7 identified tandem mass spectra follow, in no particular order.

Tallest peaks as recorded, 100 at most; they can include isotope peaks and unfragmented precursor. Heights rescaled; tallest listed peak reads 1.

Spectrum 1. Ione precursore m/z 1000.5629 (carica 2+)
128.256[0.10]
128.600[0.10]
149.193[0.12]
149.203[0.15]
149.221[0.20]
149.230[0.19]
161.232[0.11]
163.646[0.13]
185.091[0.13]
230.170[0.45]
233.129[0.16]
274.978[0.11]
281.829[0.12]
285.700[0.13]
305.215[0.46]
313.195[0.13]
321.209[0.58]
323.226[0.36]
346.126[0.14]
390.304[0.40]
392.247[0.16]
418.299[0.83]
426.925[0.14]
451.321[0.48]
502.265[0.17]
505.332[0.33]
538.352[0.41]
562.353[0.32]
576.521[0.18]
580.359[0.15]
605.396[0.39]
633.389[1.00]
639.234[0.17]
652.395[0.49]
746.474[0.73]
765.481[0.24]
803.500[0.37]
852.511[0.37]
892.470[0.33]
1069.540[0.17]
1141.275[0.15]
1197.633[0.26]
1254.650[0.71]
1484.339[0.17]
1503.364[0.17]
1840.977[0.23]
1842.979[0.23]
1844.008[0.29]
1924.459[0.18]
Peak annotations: y1 +K[+304.2071] (451.321); y2 +S (538.352); y3 +N (652.395); y4 +L (765.481); y5 +S (852.511); y8 +PC[+45.9877]V (1197.633); y9 +G (1254.650); b1 +[+304.2071]-I (418.299); b2 +S (505.332); b3 +G (562.353); b4 +A (633.389); b5 +I (746.474); b6 +G (803.500); a1 (390.304); a4 (605.396); internal PC[+45.9877]V (346.126); cleaved tag (305.215)
Assignment: [+304.2071]-ISGAIGPC[+45.9877]VSLNSK[+304.2071]
ID confidence: very likely, 90%

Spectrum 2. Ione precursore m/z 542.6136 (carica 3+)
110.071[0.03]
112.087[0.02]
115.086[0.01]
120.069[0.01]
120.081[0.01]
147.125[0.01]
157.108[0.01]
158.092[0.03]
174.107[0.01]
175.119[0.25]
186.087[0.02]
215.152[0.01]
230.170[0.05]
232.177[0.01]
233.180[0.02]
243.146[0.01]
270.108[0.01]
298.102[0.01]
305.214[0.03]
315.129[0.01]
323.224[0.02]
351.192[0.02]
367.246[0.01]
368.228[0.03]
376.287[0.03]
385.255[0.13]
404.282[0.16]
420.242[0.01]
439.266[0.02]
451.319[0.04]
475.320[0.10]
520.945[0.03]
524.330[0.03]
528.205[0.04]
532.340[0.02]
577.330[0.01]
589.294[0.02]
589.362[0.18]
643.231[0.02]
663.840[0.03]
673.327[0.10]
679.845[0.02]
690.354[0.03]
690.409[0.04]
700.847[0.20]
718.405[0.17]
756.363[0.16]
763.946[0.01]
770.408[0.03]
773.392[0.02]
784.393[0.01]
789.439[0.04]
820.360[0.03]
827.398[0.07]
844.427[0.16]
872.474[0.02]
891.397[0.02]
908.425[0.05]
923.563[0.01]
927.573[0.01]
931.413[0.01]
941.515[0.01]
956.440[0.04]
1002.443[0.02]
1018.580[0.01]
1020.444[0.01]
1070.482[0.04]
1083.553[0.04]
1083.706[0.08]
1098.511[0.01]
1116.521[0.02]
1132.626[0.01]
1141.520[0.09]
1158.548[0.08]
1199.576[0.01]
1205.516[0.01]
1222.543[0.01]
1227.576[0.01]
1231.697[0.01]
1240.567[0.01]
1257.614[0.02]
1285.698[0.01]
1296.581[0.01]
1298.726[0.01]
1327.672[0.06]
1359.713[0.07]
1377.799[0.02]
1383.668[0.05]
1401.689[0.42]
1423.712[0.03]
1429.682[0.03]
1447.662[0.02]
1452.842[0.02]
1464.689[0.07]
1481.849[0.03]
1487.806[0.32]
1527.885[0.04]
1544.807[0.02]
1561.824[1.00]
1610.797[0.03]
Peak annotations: y1 +R (175.119); y3 +PI (385.255); y5 +C[+45.9877]R (690.354); y7 +AM[+15.9949] (908.425); y10 +ANE (1222.543); b1 +[+304.2071]-V (404.282); b2 +A (475.320); b3 +N (589.362); b4 +E (718.405); b5 +A (789.439); y1-H2O (157.108); y1-NH3 (158.092); y3-H2O (367.246); y3-NH3 (368.228); y4-NH3 (524.330); y5-NH3 (673.327); y6-CH4SO (773.392); y6-NH3 (820.360); y7-CH4SO (844.427); y7-NH3 (891.397); y8-NH3 (1020.444); y10-CH4SO (1158.548); y10-NH3 (1205.516); b6-CH4SO (872.474); a1 (376.287); a4 (690.409); internal ANE (315.129); immonium R-NH3 (112.087); cleaved tag (305.214)
Assignment: [+304.2071]-VANEAM[+15.9949]C[+45.9877]RPIR
ID confidence: very likely, 90%

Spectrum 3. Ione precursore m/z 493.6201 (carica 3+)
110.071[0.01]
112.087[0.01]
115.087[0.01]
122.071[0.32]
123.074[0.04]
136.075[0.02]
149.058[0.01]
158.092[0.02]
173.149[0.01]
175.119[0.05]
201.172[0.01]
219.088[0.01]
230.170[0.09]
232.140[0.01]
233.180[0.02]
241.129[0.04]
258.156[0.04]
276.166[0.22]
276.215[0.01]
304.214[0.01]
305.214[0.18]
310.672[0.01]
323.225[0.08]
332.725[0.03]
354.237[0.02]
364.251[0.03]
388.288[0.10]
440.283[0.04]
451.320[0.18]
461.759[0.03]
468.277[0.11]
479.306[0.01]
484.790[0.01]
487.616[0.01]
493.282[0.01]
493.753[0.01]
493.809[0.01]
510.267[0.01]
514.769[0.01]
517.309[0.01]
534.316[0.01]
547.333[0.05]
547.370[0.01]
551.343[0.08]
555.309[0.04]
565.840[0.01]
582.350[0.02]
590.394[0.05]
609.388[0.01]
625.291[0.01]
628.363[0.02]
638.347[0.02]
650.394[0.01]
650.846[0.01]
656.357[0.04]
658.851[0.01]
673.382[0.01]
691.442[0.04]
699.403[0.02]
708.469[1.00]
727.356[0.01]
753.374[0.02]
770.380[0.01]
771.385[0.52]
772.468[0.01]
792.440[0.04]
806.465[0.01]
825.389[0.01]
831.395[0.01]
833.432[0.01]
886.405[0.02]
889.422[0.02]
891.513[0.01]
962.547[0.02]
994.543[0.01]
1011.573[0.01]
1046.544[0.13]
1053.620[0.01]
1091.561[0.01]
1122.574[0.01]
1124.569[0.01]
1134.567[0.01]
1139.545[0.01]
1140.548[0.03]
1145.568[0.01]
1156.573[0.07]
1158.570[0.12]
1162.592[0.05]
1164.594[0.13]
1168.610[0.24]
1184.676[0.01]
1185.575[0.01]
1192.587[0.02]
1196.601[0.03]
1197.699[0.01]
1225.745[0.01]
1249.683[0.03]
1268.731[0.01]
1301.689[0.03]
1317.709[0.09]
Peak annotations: y1 +K[TMTpro] (451.320); y2++ +R (304.214); y3 +T (708.469); y6 +STD (1011.573); b1 +[TMTpro]-Y (468.277); b2 +S (555.309); b3 +T (656.357); b4 +D (771.385); b6++ +TR (514.769); y2-NH3 (590.394); y3-NH3 (691.442); y4-NH3 (806.465); y6-NH3 (994.543); b3-H2O (638.347); b4-H2O (753.374); a1 (440.283); a3 (628.363); prec-H2O+++ (487.616); internal TR (258.156); immonium R-NH3 (112.087); immonium Y (136.075); cleaved tag (305.214)
Assignment: [TMTpro]-YSTDTRK[TMTpro]
ID confidence: near certain, 99%

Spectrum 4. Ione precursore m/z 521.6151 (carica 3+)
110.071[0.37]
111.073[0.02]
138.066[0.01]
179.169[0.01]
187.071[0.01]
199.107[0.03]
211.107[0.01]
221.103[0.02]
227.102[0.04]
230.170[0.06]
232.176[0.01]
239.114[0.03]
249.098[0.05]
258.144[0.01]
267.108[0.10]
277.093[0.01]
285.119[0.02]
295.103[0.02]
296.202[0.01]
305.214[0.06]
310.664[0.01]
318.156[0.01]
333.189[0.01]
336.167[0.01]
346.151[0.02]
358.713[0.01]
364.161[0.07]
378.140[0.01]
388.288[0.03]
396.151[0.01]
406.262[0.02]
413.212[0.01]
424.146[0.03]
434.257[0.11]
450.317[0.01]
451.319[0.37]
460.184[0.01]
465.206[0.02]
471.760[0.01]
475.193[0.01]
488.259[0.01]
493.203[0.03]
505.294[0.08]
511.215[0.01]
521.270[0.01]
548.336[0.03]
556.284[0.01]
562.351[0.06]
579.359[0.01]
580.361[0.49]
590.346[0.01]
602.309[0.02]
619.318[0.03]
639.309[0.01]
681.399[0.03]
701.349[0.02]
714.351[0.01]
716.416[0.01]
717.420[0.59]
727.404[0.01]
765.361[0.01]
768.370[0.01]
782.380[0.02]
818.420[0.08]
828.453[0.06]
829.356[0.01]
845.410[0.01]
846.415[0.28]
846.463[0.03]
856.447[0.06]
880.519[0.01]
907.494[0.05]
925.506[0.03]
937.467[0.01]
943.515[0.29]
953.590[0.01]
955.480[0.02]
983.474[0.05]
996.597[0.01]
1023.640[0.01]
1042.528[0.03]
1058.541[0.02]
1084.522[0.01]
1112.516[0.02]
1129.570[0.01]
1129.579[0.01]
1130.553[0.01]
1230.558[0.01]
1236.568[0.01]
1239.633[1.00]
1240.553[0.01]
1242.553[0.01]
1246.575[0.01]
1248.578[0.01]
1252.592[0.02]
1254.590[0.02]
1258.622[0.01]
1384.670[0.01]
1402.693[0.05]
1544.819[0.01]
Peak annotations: y1 +K[TMTpro] (451.319); y2 +E (580.361); y3 +H (717.420); y4 +E (846.463); y5 +P (943.515); y6 +D (1058.541); y7 +A (1129.579); b1 +[TMTpro]-E (434.257); b2 +A (505.294); b5 +DPE (846.415); b6 +H (983.474); b7 +E (1112.516); y2-H2O (562.351); y4-H2O (828.453); y5-H2O (925.506); y7-H2O++ (556.284); b3-H2O (602.309); a1 (406.262); a5 (818.420); a6 (955.480); a7 (1084.522); internal AD (187.071); internal PE-CO (199.107); internal PE (227.102); internal EH-CO (239.114); internal EH-H2O (249.098); internal EH (267.108); internal PEH-H2O (346.151); internal PEH (364.161); internal EHE-H2O (378.140); internal EHE (396.151); internal PEHE (493.203); immonium H (110.071); cleaved tag (305.214); immonium H isotope (111.073)
Assignment: [TMTpro]-EADPEHEK[TMTpro]
ID confidence: near certain, 99%

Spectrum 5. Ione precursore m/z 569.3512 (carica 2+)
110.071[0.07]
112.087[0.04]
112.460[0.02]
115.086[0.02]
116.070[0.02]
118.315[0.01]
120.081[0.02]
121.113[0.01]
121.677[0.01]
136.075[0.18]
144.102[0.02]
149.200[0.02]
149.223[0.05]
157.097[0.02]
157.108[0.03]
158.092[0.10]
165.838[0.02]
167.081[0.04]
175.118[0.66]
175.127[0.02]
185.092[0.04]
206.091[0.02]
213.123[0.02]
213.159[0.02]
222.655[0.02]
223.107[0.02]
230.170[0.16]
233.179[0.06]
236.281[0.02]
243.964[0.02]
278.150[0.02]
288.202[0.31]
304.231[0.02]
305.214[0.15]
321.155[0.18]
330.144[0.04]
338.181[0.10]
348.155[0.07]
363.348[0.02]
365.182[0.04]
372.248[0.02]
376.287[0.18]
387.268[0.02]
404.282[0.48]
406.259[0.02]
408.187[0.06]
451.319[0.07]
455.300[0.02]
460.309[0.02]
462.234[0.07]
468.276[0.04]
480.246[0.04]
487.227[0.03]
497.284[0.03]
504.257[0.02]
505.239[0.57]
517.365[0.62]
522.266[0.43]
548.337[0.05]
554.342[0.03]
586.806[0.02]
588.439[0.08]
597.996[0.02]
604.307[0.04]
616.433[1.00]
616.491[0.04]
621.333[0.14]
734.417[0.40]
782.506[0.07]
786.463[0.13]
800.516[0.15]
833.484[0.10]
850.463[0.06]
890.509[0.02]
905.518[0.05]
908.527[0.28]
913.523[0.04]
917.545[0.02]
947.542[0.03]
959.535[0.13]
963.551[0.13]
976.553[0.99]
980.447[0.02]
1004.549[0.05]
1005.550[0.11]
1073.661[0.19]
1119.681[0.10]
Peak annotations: y1 +R (175.118); y2 +Y (338.181); y4 +PS (522.266); y5 +V (621.333); y6 +L (734.417); b1 +[TMTpro]-V (404.282); b2 +L (517.365); b3 +V (616.433); b5 +PS (800.516); y1-H2O (157.108); y1-NH3 (158.092); y2-NH3 (321.155); y3-NH3 (408.187); y4-H2O (504.257); y4-NH3 (505.239); y5-NH3 (604.307); b5-H2O (782.506); a1 (376.287); a3 (588.439); internal PS-CO (157.097); internal PS-H2O (167.081); internal PS (185.092); internal LV (213.159); internal PSY-H2O (330.144); internal PSY (348.155); immonium R-NH3 (112.087); immonium Y (136.075); cleaved tag (305.214)
Assignment: [TMTpro]-VLVPSYR
ID confidence: near certain, 98%

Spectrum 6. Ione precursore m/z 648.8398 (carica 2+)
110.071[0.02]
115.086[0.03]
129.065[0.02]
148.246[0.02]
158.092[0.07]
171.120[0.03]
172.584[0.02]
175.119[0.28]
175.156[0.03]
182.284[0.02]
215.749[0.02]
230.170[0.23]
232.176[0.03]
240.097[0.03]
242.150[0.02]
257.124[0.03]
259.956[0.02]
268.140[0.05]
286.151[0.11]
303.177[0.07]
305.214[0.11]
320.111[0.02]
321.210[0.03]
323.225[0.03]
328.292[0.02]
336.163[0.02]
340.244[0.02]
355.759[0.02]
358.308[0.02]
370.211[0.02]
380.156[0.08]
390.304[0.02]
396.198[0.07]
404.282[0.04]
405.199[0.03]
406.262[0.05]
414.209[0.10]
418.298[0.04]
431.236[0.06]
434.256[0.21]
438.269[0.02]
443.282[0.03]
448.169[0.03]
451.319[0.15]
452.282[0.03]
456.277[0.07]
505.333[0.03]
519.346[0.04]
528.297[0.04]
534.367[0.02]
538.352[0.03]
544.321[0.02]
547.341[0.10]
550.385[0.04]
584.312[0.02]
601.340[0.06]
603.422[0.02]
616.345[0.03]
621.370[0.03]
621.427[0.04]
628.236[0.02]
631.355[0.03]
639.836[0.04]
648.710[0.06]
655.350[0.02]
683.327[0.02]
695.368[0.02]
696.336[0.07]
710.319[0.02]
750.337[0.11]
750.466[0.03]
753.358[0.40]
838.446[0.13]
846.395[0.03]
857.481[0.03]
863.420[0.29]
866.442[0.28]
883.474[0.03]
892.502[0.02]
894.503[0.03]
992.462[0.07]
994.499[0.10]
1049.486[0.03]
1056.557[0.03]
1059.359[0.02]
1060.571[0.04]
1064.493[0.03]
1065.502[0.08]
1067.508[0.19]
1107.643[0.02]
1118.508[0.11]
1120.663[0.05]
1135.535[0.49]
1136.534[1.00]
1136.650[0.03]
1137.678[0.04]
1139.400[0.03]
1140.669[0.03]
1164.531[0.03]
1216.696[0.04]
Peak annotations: y1 +R (175.119); y2 +Q (303.177); y3 +Q (431.236); y4 +I (544.321); y5 +G (601.340); y6 +C[+45.9877] (750.337); y7 +I (863.420); b1 +[+304.2071]-E (434.256); b2 +I (547.341); b3 +C[+45.9877] (696.336); b4 +G (753.358); b5 +I (866.442); b6 +Q (994.499); y1-NH3 (158.092); y2-NH3 (286.151); y3-NH3 (414.209); y5-NH3 (584.312); y7-NH3 (846.395); a1 (406.262); a2 (519.346); a5 (838.446); prec-H2O++ (639.836); internal IC[+45.9877]G (320.111); internal C[+45.9877]GIQ (448.169); cleaved tag (305.214)
Assignment: [+304.2071]-EIC[+45.9877]GIQQR
ID confidence: very likely, 90%

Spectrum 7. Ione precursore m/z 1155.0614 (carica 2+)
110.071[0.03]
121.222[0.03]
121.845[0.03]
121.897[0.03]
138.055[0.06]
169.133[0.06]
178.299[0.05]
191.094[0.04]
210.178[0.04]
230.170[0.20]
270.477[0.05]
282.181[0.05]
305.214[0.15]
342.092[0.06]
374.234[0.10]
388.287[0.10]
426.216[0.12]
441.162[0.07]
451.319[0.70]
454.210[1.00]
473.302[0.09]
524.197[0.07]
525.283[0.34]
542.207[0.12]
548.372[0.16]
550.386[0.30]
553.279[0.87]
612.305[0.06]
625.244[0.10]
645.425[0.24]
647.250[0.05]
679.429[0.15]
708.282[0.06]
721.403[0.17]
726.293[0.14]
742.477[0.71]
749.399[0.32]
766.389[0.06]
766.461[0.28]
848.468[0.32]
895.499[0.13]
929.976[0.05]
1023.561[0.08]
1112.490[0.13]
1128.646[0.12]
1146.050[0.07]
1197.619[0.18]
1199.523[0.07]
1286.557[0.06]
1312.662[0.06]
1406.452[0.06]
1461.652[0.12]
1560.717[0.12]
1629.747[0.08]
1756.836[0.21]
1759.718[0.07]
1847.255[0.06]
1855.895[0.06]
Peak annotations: y1 +K[+304.2071] (451.319); y2 +V (550.386); y3 +E (679.429); y4 +S (766.461); y5 +E (895.499); y6 +Q (1023.561); y8 +SS (1197.619); y9 +D (1312.662); y10 +C[+45.9877] (1461.652); y11 +V (1560.717); y13 +PV (1756.836); y14 +V (1855.895); b1 +[+304.2071]-C[+45.9877] (454.210); b2 +V (553.279); b4 +PV (749.399); b5 +V (848.468); b7 +C[+45.9877]D (1112.490); b8 +S (1199.523); b9 +S (1286.557); b13 (1759.718); a1 (426.216); a2 (525.283); a4 (721.403); prec-H2O++ (1146.050); internal PVVC[+45.9877]DS (647.250); cleaved tag (305.214)
Assignment: [+304.2071]-C[+45.9877]VPVVC[+45.9877]DSSQESEVK[+304.2071]
ID confidence: very likely, 90%

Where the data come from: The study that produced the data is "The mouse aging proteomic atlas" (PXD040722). Origin (species): Mus musculus. The protease here was trypsin. Instrument | Orbitrap Fusion Lumos.